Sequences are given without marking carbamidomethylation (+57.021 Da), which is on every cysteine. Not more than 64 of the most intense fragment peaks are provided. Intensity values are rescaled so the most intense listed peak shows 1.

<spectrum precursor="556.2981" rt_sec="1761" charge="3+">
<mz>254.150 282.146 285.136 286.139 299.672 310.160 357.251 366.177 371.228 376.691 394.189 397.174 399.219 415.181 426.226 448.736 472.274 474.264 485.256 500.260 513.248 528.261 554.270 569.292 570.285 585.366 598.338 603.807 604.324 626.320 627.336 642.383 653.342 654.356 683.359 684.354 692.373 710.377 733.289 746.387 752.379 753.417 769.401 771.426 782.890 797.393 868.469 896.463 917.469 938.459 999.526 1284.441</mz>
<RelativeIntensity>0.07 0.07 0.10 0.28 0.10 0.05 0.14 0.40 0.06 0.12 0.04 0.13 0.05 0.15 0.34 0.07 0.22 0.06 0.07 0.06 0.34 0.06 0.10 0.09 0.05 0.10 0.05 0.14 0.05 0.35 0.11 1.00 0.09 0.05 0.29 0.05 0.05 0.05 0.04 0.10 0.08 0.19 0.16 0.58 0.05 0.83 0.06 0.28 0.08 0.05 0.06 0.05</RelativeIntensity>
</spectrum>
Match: DIHFIGNVEGIDIPK
Match confidence: 99%
Mods: none
Calculated mass: 1665.8726 Da
Explained intensity: 69%
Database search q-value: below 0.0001
Protein: Phosphate acyltransferase (plsX, A0A4Y6CLB4)
Position in protein: 218-232
Measured neutral mass: 1665.872 Da
Order not fixed by the main ion series: D1-H3, I13-K15
Explained peaks:
y3 357.25
y4 472.27
y5 585.37
y6 642.38
y7 771.43
b3 366.18
b4 513.25
b5 626.32
b6 683.36
b7 797.39
b8 896.46
b8^2 448.74
y7-18 753.42
b14-17^2 752.38
a5 598.34
a7 769.40
a8 868.47
internal-HF 285.14
internal-VEG 286.14
internal-EGID 415.18

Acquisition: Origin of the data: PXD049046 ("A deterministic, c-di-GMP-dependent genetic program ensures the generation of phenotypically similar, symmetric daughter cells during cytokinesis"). The specimen is from Myxococcus xanthus. Digested with trypsin. MS/MS on Orbitrap Exploris 480, fragmentation by HCD.